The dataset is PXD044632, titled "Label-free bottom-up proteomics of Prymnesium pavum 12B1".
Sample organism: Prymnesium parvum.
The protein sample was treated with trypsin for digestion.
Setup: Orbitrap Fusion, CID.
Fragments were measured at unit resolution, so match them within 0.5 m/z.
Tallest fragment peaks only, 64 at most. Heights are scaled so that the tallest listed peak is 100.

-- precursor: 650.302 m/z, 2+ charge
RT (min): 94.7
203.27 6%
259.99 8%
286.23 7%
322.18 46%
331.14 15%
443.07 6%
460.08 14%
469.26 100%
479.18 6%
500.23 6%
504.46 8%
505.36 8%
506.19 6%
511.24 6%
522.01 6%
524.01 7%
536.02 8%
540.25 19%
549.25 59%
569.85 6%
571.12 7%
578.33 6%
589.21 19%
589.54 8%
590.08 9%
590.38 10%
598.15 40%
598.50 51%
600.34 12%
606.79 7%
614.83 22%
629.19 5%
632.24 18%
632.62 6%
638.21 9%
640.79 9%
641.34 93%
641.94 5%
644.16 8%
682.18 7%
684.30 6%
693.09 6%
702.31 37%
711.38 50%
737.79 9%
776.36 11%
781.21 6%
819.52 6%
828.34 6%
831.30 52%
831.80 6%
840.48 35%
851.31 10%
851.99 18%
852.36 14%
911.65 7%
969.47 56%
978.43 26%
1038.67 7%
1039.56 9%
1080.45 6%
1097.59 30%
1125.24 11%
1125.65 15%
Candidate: AMQEELEFFR
Match confidence: 0.99
Alternatives: -
Modified residues: none
Elemental formula: C58H86N14O18S
Monoisotopic mass: 1298.5965 Da
Explained intensity: 65%
Bonds covered: 8 of 9
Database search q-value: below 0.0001
Source protein: C2 domain-containing protein (AB1Y20_010503, A0AB34IRB0)
Residues: 592-601
Order taken from the database: F9-R10
Peak labels: 469.26 y3, 641.34 prec-H2O²⁺, 549.25 y8²⁺, 969.47 y7, 831.30 b7, 711.38 y5, 322.18 y2, 598.15 y4, 702.31 b6, 840.48 y6, 1097.59 y8, 978.43 b8, 614.83 y9²⁺, 589.21 b5, 540.25 y8-H2O²⁺, 331.14 b3, 460.08 b4, 571.12 b5-H2O, 1080.45 y8-NH3, 684.30 b6-H2O, 443.07 b4-NH3